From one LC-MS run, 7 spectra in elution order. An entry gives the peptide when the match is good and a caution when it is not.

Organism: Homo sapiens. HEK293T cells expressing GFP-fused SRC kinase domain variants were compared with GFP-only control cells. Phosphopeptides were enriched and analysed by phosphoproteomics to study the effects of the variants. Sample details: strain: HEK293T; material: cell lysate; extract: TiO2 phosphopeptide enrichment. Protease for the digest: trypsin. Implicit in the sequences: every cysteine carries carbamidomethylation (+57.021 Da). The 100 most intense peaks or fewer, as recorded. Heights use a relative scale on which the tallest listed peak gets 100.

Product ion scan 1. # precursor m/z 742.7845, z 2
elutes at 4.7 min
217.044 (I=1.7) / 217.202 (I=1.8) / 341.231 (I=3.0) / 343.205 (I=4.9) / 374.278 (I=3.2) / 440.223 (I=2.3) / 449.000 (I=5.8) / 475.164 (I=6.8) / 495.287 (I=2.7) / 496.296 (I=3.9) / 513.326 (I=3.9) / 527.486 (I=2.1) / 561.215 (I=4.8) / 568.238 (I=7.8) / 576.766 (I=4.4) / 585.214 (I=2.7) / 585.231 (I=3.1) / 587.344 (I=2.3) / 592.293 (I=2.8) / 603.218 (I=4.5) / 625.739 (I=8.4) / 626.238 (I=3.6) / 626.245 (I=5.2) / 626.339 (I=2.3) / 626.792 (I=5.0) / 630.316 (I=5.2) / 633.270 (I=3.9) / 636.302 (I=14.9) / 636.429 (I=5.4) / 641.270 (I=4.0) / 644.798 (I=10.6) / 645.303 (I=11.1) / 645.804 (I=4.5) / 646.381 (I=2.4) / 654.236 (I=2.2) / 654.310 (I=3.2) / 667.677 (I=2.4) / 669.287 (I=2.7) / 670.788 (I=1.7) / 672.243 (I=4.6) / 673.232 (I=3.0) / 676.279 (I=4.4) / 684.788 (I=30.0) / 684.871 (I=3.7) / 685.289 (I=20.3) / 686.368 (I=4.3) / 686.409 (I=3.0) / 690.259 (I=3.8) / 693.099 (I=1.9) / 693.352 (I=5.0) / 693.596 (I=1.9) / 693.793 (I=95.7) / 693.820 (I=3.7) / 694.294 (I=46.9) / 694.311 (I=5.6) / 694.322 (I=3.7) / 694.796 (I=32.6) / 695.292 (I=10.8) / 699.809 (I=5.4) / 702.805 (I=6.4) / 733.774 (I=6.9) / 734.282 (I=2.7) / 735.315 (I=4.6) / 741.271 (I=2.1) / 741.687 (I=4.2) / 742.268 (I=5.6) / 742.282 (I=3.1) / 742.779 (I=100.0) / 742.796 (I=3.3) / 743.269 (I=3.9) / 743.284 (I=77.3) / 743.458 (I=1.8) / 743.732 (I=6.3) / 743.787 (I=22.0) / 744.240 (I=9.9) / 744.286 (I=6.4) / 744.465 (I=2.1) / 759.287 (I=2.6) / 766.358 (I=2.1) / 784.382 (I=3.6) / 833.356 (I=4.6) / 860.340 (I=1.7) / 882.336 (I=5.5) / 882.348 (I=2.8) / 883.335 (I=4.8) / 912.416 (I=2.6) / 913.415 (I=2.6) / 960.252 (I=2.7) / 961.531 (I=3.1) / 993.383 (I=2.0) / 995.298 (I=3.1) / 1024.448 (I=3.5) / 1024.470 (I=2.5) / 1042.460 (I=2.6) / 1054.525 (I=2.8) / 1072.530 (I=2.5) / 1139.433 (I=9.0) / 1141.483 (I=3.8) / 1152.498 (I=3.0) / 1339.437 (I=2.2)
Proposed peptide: SEEEQSSS[Phospho]S[Phospho]VKK - unlikely; alternatively SEEEQSS[Phospho]SS[Phospho]VKK - unlikely; alternatively SEEEQSS[Phospho]S[Phospho]SVKK - unlikely
Localization is not certain.
Measured neutral mass: 1483.554 Da
Fragment assignments, assuming the first: 374.28 (y3) | 475.16 (b4) | 561.22 (y9-H2O++) | 585.21 (b5-H2O) | 603.22 (b5) | 625.74 (y10-H2O++) | 626.24 (y10-H2O++ isotope) | 626.25 (y10-H2O++ isotope) | 672.24 (b6-H2O) | 673.23 (b6-NH3) | 690.26 (b6) | 693.79 (parent-H3PO4++) | 694.29 (parent-H3PO4++ isotope) | 694.80 (parent-H3PO4++ 2nd isotope) | 695.29 (parent-H3PO4++ 3rd isotope) | 733.77 (parent-H2O++) | 734.28 (parent-H2O++ isotope) | 742.78 (parent++) | 743.28 (parent++ isotope) | 743.79 (parent++ 2nd isotope) | 744.29 (parent++ 3rd isotope) | 759.29 (b7-H2O) | 882.34 (y7) | 883.34 (y7 isotope) | 912.42 (y8-H3PO4) | 913.42 (y8-H3PO4 isotope) | 993.38 (y8-NH3) | 1139.43 (y9)

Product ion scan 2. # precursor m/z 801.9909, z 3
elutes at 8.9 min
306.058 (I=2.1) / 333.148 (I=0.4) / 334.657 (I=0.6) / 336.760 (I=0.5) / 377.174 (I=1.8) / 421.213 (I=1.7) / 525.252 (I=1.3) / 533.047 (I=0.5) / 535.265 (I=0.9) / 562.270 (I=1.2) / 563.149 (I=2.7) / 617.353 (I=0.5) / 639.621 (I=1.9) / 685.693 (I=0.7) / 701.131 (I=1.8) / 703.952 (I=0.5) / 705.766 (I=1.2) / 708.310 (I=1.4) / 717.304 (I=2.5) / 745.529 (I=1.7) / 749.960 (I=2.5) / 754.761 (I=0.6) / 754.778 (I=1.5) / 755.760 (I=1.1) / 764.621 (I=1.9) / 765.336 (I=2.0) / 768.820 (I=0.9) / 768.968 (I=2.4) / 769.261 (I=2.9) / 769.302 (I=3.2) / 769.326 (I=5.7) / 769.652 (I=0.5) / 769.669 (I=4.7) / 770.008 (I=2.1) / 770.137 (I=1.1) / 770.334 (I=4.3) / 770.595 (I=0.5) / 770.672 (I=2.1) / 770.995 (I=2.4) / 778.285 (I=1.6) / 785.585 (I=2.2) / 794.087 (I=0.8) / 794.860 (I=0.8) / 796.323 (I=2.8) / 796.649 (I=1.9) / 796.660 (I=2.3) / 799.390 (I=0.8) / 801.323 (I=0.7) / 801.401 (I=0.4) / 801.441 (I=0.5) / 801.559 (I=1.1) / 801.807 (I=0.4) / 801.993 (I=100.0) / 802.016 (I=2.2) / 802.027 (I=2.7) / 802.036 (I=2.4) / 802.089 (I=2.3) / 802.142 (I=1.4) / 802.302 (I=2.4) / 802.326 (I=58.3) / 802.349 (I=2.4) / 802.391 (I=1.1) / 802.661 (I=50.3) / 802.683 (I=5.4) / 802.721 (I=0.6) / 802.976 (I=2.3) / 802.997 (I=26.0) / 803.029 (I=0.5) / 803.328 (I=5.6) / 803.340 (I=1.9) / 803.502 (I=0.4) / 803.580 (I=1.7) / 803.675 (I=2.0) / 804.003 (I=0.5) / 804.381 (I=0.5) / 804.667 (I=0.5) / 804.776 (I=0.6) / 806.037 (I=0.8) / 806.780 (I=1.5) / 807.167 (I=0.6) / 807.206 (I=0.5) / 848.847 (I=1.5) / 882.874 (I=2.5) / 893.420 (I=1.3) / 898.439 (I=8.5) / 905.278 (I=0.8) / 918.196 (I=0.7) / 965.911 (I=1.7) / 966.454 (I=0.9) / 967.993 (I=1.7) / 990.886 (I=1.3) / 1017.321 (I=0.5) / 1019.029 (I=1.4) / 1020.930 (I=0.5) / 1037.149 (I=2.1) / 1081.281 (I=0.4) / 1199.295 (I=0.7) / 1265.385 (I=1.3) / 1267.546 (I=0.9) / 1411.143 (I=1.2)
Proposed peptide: VGPGNHGTEGSGGERHS[Phospho]DTDSDR - unlikely; alternatively VGPGNHGTEGS[Phospho]GGERHSDTDSDR - unlikely; alternatively VGPGNHGTEGSGGERHSDT[Phospho]DSDR - unlikely
Localization is not certain.
Measured neutral mass: 2402.951 Da
Fragment assignments, assuming the first: 377.17 (y3) | 562.27 (b6) | 765.34 (b16++) | 769.33 (parent-H3PO4+++) | 778.29 (y14++) | 796.32 (parent-NH3+++) | 796.66 (parent-NH3+++ isotope) | 848.85 (b17++)

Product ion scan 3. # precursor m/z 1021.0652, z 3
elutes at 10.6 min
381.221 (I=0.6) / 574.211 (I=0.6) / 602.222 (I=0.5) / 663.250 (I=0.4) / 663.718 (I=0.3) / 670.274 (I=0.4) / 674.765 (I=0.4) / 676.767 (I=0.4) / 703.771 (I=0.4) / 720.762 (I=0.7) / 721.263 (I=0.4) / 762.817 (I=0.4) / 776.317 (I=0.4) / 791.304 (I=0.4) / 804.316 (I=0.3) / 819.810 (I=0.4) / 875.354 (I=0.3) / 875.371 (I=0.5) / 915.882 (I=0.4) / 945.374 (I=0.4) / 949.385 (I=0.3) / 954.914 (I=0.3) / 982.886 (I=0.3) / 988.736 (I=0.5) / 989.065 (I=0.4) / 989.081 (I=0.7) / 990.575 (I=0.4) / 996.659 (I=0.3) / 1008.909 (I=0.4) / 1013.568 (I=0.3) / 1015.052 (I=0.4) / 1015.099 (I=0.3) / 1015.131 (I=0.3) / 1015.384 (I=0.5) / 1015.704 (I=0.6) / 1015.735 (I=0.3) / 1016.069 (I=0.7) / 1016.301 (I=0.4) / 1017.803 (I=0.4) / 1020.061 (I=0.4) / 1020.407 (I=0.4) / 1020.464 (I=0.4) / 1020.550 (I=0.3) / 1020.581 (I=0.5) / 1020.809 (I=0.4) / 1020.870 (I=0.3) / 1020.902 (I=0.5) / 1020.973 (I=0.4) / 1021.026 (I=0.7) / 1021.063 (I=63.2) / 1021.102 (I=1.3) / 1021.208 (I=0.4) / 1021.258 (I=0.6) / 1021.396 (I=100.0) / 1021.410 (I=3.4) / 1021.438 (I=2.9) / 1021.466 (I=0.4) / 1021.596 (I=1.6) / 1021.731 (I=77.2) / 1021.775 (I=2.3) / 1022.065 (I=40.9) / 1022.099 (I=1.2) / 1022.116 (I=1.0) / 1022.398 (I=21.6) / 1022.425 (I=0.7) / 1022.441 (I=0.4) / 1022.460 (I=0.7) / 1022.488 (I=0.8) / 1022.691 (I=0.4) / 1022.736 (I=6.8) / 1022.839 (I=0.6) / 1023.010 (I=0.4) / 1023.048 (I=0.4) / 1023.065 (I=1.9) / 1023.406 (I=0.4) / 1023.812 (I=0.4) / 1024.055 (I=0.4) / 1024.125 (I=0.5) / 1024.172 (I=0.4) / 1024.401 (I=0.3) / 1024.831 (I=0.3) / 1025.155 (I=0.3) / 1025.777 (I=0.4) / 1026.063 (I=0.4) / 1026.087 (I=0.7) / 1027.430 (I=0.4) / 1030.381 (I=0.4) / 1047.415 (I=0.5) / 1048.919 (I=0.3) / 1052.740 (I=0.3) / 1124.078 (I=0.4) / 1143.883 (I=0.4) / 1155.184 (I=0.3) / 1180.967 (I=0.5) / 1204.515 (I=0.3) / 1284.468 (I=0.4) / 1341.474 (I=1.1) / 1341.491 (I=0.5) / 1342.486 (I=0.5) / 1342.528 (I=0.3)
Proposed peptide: TDNAGDQHGGGGGGGGGAGAAGGGGGGENY[Phospho]DDPHK - confident
Calculated mass: 3060.1616 Da
Bond coverage: 9 of 34
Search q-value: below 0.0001
Measured neutral mass: 3060.174 Da
Residues the ladder does not order: T1-D6, Q7-G17, A21-G23, N29-D32, P33-K35
Fragment assignments: 381.22 (y3) | 574.21 (b6) | 663.25 (y12++) | 676.77 (b17++) | 703.77 (b18-NH3++) | 776.32 (b20++) | 791.30 (y16++) | 819.81 (y17++) | 945.37 (b26-H2O++) | 982.89 (b27++) | 1015.05 (parent-H2O+++) | 1015.38 (parent-H2O+++ isotope) | 1021.06 (parent+++) | 1047.42 (b28++)

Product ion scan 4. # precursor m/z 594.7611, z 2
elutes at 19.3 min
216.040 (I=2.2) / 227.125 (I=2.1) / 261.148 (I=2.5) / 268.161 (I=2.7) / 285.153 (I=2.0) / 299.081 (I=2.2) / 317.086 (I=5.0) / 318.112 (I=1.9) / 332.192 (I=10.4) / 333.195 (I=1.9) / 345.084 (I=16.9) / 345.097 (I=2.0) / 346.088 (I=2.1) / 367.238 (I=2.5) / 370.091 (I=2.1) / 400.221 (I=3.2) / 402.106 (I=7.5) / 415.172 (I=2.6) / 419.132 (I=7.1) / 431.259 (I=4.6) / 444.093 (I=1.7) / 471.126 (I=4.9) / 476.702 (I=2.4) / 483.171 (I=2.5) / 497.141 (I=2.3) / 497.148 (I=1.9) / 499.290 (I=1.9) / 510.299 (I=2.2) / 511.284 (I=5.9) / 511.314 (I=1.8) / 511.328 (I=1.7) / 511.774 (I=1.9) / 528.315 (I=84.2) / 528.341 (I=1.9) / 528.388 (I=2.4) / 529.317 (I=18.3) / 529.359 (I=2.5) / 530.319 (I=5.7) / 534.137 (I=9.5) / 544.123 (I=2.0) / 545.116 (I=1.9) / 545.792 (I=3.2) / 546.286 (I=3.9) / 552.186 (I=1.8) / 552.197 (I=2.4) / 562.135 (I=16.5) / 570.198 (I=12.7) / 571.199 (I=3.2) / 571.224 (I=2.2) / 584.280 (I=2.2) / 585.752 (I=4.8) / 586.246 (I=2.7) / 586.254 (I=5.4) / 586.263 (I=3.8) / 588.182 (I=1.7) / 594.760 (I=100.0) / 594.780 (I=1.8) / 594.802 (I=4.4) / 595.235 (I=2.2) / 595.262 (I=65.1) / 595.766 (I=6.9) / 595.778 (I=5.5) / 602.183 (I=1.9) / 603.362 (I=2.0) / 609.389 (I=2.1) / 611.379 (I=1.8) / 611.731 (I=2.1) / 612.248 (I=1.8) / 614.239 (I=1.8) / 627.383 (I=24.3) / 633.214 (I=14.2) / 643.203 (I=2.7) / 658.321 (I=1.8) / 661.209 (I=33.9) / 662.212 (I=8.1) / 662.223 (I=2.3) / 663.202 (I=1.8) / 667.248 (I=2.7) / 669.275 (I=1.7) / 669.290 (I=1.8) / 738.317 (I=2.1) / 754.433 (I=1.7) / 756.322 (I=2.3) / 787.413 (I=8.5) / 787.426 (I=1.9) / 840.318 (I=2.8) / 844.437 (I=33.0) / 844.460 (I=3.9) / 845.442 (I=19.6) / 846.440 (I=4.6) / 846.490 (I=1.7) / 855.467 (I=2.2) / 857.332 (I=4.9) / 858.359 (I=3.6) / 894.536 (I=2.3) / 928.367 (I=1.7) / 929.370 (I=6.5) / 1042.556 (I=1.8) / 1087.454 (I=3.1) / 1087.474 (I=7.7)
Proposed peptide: TY[Phospho]GCVPVANK - confident
Calculated mass: 1187.5046 Da
Bond coverage: 8 of 9
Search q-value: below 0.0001
Measured neutral mass: 1187.508 Da
Residues the ladder does not order: N9-K10
Fragment assignments: 317.09 (a2) | 332.19 (y3) | 333.20 (y3 isotope) | 345.08 (b2) | 346.09 (b2 isotope) | 402.11 (b3) | 431.26 (y4) | 511.28 (y5-NH3) | 528.32 (y5) | 529.32 (y5 isotope) | 530.32 (y5 2nd isotope) | 544.12 (b4-H2O) | 562.14 (b4) | 585.75 (parent-H2O++) | 586.25 (parent-NH3++) | 586.25 (parent-H2O++ isotope) | 594.76 (parent++) | 627.38 (y6) | 633.21 (a5) | 643.20 (b5-H2O) | 661.21 (b5) | 662.21 (b5 isotope) | 787.41 (y7) | 844.44 (y8) | 845.44 (y8 isotope) | 846.44 (y8 2nd isotope) | 857.33 (b7) | 928.37 (b8) | 1087.47 (y9)

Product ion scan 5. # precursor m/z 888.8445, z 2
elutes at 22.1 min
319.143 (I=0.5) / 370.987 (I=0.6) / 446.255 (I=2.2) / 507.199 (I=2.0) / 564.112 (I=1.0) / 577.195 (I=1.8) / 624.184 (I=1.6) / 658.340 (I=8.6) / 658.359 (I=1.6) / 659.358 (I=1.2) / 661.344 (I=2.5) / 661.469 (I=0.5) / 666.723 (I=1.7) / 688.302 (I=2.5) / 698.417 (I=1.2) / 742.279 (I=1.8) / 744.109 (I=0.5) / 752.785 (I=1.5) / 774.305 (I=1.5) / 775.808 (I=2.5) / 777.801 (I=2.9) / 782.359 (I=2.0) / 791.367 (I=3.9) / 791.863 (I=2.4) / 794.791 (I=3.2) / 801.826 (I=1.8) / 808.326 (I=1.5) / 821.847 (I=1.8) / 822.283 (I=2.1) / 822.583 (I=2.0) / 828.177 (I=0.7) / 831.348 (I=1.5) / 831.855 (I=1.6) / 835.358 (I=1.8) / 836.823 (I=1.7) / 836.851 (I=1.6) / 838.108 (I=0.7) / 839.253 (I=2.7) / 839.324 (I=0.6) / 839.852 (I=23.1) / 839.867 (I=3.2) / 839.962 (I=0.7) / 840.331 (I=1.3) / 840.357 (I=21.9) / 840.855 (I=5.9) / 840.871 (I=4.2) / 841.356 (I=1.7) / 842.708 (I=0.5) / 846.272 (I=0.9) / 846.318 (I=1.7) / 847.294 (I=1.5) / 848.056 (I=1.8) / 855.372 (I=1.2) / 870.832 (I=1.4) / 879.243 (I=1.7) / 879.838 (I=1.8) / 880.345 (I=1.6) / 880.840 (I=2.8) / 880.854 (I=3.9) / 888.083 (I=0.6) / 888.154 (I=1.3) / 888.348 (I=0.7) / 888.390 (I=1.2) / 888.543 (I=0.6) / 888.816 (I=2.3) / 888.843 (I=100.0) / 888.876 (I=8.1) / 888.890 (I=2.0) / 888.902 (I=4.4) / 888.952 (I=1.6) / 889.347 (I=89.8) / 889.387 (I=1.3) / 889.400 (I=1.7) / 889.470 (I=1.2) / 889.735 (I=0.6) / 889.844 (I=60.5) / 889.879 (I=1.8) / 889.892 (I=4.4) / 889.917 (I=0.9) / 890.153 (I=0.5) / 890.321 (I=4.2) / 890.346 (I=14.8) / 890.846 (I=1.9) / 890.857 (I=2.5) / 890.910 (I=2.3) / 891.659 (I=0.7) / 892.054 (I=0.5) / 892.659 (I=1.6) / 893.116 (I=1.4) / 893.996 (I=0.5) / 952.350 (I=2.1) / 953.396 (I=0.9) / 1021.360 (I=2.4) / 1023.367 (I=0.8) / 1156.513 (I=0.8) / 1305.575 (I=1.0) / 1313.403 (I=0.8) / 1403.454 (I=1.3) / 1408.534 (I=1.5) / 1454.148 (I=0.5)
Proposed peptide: SSGHS[Phospho]SSELS[Phospho]PDAVEK - possible; alternatively S[Phospho]SGHSSSELS[Phospho]PDAVEK - unlikely; alternatively SSGHSS[Phospho]SELS[Phospho]PDAVEK - unlikely
Localization is not certain.
Measured neutral mass: 1775.674 Da
Fragment assignments, assuming the first: 446.26 (y4) | 658.34 (y6) | 808.33 (y7-NH3) | 836.82 (y15-NH3++) | 839.25 (b8) | 839.85 (parent-H3PO4++) | 879.84 (parent-H2O++) | 880.35 (parent-H2O++ isotope) | 880.84 (parent-H2O++ 2nd isotope) | 888.84 (parent++) | 952.35 (b9) | 1021.36 (b10-H3PO4) | 1313.40 (b12-H2O) | 1408.53 (y12)

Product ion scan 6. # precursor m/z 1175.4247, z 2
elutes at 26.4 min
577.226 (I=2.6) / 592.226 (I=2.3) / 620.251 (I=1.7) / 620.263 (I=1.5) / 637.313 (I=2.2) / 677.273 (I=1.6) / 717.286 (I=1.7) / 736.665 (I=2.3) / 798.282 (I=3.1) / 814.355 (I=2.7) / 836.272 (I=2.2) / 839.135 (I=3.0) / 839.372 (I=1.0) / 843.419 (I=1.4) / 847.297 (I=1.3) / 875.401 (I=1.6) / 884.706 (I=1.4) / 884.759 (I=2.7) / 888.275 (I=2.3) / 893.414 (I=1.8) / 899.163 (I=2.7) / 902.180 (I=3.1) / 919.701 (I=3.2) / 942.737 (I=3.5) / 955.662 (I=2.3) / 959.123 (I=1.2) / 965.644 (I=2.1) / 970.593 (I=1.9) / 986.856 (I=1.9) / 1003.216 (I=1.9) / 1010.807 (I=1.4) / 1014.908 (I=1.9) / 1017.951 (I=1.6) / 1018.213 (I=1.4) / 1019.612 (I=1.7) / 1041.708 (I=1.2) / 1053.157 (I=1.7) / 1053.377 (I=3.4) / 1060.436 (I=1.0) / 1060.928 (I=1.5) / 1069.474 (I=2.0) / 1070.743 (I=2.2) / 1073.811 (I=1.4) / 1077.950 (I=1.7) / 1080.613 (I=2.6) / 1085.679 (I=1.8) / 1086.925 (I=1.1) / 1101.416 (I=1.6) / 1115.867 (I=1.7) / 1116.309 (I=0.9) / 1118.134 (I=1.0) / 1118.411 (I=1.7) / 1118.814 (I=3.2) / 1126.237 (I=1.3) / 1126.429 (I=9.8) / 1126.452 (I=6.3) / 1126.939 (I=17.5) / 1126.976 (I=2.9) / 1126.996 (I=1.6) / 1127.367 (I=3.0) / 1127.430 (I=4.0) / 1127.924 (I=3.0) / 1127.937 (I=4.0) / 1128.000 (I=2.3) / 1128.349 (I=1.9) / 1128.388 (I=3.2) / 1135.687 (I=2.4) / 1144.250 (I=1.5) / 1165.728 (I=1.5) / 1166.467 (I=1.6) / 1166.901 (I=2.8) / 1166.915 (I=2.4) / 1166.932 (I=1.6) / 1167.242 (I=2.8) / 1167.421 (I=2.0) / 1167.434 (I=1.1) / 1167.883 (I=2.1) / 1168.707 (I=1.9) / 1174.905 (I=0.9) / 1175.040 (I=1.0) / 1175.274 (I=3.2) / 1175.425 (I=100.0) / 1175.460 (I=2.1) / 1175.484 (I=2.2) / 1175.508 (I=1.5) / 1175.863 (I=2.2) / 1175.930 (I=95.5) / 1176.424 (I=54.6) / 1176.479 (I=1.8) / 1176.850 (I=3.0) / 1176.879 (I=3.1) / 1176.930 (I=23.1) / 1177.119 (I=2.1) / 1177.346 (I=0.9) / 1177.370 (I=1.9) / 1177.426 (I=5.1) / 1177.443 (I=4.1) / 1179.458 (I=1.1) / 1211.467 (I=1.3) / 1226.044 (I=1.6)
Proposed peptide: NMGGPYGGGNYGPGGS[Phospho]GGSGGY[Phospho]GGR - possible; alternatively NMGGPYGGGNYGPGGS[Phospho]GGS[Phospho]GGYGGR - unlikely; alternatively NMGGPYGGGNYGPGGSGGS[Phospho]GGY[Phospho]GGR - unlikely
Localization is not certain.
Measured neutral mass: 2348.835 Da
Fragment assignments, assuming the first: 620.25 (b6) | 677.27 (b7) | 847.30 (y9) | 986.86 (y21-H2O++) | 1118.41 (y24++) | 1126.43 (parent-H3PO4++) | 1126.94 (parent-H3PO4++ isotope) | 1128.35 (y12) | 1166.92 (parent-NH3++) | 1167.42 (parent-NH3++ isotope) | 1175.43 (parent++)

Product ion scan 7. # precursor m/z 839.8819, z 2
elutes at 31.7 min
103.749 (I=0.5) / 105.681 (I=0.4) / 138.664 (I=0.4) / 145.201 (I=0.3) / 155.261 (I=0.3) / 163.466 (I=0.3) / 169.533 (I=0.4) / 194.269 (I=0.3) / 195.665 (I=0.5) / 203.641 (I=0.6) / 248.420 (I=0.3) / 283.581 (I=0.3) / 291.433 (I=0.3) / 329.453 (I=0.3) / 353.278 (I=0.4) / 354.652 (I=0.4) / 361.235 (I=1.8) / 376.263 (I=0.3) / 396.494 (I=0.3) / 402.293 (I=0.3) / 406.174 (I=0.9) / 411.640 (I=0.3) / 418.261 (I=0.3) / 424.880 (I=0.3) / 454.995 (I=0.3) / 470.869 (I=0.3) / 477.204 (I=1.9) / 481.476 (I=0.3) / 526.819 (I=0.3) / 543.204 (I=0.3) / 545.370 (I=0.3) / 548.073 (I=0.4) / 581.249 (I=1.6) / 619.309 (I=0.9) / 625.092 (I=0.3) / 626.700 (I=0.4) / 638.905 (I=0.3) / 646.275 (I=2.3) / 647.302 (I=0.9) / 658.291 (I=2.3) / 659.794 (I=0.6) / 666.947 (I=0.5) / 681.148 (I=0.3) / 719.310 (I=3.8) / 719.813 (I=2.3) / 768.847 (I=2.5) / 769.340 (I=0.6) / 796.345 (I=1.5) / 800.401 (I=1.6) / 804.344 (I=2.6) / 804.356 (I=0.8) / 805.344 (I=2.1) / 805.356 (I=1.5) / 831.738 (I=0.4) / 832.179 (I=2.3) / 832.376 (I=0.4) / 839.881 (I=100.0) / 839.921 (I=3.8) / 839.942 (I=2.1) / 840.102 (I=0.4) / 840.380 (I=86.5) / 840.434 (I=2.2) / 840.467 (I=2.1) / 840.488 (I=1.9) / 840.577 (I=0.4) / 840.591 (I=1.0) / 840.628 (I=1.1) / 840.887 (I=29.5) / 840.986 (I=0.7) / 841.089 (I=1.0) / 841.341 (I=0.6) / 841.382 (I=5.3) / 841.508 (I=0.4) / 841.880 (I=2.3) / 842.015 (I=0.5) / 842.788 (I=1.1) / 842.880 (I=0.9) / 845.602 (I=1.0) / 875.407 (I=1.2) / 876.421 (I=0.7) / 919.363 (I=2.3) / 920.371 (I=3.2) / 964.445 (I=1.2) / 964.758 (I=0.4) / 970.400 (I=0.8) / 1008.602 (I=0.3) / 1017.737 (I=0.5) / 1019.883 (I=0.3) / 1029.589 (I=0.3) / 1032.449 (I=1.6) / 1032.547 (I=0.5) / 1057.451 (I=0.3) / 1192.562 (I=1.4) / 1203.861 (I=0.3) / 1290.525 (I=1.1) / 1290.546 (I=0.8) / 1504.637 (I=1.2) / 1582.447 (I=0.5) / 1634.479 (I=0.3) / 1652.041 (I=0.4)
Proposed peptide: AAVFEEIDTY[Phospho]ERR - confident
Calculated mass: 1677.7400 Da
Bond coverage: 9 of 12
Measured neutral mass: 1677.749 Da
Residues the ladder does not order: T9-R12
Fragment assignments: 581.25 (y8++) | 619.31 (a6) | 647.30 (b6) | 719.31 (y10++) | 719.81 (y10++ isotope) | 768.85 (y11++) | 804.34 (y5) | 804.36 (y12++) | 805.34 (y5 isotope) | 839.88 (parent++) | 875.41 (b8) | 919.36 (y6) | 1032.45 (y7) | 1290.55 (y9) | 1504.64 (b12)